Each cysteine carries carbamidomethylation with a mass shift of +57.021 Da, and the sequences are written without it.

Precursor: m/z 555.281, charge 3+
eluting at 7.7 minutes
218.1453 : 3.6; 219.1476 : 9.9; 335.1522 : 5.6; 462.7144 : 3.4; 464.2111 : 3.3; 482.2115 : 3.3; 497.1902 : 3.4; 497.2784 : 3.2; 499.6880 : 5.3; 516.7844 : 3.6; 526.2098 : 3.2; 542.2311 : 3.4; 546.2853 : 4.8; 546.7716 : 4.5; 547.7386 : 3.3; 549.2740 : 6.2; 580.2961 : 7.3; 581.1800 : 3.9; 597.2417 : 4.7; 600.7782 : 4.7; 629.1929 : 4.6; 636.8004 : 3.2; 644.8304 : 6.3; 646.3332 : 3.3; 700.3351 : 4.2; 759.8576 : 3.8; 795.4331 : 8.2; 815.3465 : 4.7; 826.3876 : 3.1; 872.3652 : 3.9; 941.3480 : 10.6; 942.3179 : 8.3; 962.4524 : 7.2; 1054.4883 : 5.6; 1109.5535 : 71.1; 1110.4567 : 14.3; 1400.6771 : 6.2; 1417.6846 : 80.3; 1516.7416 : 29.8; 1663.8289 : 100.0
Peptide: FVEEAREEAKQEAK
Estimated probability: 90%
Explained intensity: 53% | Bond coverage: 4 of 13 | From protein: Trigger factor (tig, B2UQZ3) | Residues: 343-356 | Precursor neutral mass: 1662.821 Da
Assigned peaks: 580.2961 is y10++, 644.8304 is y11++, 1417.6846 is y12, 1516.7416 is y13, 1400.6771 is y12-NH3, 700.3351 is y12-H2O++, 219.1476 is a2, 549.2740 is precursor-H2O+++, 1663.8289 is precursor

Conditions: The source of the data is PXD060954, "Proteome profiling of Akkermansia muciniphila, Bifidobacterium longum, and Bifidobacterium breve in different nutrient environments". The biological source of the sample is Akkermansia muciniphila ATCC BAA-835. The study asks how glycans shape growth and protein expression of Akkermansia muciniphila, Bifidobacterium breve and Bifidobacterium longum in monoculture and pairwise co-culture. Cultures were grown anaerobically for 24 h in BHI base medium alone or with glucose + N-acetylglucosamine, mucin or arabinoxylan, with three biological replicates each, and analysed by label-free proteomics. The sample: strain: ATCC BAA-835; treatment: monoculture; medium: BHI base medium; material: cell pellet; time: 24 h. Protease used: trypsin. Mass spectrometer used: timsTOF Pro.